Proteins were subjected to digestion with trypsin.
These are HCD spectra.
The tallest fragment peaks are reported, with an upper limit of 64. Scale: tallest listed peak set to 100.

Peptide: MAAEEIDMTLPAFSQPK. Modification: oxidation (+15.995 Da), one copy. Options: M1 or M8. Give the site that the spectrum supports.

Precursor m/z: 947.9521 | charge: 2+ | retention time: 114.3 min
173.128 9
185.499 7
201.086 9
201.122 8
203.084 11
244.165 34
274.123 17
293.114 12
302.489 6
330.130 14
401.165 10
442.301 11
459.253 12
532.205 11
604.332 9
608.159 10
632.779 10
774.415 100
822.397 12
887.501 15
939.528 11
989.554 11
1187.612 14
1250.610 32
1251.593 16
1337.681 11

The modification sits at M8, so the peptide is MAAEEIDM(ox)TLPAFSQPK. b3 at 274.123, b5 at 532.205 and y11 at 1250.610 can be matched with the modification on M8, but not with it on M1.

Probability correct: 99%
Identified fragments: 244.165: y2 | 459.253: y4 | 774.415: y7 | 887.501: y8 | 1250.610: y11 | 203.084: b2 | 274.123: b3 | 532.205: b5 | 201.086: internal AE | 330.130: internal AEE | 401.165: internal AAEE